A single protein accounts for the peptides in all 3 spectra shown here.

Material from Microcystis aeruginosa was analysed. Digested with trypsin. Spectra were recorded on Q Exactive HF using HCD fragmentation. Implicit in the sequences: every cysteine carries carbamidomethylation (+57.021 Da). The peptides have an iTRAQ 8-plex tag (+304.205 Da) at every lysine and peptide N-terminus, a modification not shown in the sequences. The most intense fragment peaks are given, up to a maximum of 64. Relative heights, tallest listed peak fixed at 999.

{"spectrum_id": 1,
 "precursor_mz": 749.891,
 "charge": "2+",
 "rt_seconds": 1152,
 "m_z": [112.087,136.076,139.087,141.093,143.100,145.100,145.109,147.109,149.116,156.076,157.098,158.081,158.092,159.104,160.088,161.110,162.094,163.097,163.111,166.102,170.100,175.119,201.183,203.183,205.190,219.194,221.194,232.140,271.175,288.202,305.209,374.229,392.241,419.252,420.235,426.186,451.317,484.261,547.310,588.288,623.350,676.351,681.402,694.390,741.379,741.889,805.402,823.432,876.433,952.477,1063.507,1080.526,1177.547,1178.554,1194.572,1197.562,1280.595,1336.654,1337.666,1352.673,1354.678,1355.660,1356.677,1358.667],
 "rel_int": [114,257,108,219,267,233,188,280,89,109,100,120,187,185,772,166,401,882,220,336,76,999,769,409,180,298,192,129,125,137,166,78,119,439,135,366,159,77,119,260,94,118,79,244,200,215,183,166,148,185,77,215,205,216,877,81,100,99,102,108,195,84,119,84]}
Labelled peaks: 175.119 -> y1 +R | 288.202 -> y2 +I | 623.350 -> y5 +YTA | 694.390 -> y6 +A | 823.432 -> y7 +E | 952.477 -> y8 +E | 1080.526 -> y9 +Q | 419.252 -> b1 +N | 547.310 -> b2 +Q | 676.351 -> b3 +E | 805.402 -> b4 +E | 876.433 -> b5 +A | 158.092 -> y1-NH3 | 271.175 -> y2-NH3 | 1063.507 -> y9-NH3 | 1194.572 -> b8-NH3 | 741.379 -> precursor-NH3 2+ | 112.087 -> imm. R-NH3 | 136.076 -> imm. Y | 305.209 -> tag ion
Suggested sequence: NQEEAYTAIR - 0.99

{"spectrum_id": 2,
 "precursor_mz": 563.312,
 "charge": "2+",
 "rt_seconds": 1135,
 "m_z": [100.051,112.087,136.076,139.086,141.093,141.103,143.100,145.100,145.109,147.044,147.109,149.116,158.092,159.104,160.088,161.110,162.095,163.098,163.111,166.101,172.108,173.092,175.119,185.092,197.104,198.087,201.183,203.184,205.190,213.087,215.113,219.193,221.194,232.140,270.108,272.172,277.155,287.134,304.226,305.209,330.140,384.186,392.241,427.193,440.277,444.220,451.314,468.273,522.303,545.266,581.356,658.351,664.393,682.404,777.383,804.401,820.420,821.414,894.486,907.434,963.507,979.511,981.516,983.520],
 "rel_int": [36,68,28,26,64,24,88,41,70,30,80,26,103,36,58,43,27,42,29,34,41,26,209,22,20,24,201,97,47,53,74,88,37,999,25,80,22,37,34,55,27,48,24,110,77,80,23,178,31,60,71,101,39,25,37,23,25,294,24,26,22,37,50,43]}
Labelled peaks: 175.119 -> y1 +R | 232.140 -> y2 +G | 444.220 -> y4 +PD | 545.266 -> y5 +T | 658.351 -> y6 +L | 468.273 -> b1 +Y | 581.356 -> b2 +L | 682.404 -> b3 +T | 894.486 -> b5 +PD | 158.092 -> y1-NH3 | 215.113 -> y2-NH3 | 330.140 -> y3-NH3 | 427.193 -> y4-NH3 | 664.393 -> b3-H2O | 440.277 -> a1 | 185.092 -> internal-PD-CO | 213.087 -> internal-PD | 270.108 -> internal-PDG | 112.087 -> imm. R-NH3 | 136.076 -> imm. Y
Suggested sequence: YLTPDGR - 0.95

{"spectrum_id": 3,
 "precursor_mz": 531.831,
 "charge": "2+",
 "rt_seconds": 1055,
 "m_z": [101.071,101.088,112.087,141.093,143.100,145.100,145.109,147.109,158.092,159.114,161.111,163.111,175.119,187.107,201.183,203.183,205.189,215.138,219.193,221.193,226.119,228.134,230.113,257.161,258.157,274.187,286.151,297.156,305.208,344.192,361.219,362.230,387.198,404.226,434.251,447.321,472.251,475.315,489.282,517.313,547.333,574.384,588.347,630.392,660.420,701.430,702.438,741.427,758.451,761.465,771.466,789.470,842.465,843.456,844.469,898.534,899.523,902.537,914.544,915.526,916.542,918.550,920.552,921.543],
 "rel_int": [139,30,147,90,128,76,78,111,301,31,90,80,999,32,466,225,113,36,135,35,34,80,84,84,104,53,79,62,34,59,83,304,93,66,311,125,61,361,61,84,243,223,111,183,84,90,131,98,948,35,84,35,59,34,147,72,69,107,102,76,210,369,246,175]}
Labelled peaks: 175.119 -> y1 +R | 274.187 -> y2 +V | 361.219 -> y3 +S | 489.282 -> y4 +Q | 588.347 -> y5 +V | 701.430 -> y6 +L | 362.230 -> b1 +G | 475.315 -> b2 +L | 574.384 -> b3 +V | 702.438 -> b4 +Q | 789.470 -> b5 +S | 158.092 -> y1-NH3 | 257.161 -> y2-NH3 | 344.192 -> y3-NH3 | 472.251 -> y4-NH3 | 771.466 -> b5-H2O | 447.321 -> a2 | 101.071 -> imm. Q | 112.087 -> imm. R-NH3
Suggested sequence: GLVQSVR - 0.99

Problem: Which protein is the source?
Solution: Carboxyl-terminal-processing protease (MAE_26400, B0JIG4).

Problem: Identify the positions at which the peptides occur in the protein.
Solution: NQEEAYTAIR (79-88), GLVQSVR (341-347), YLTPDGR (362-368).

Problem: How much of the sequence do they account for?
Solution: The peptides cover 24 of the 430 residues, i.e. 6%.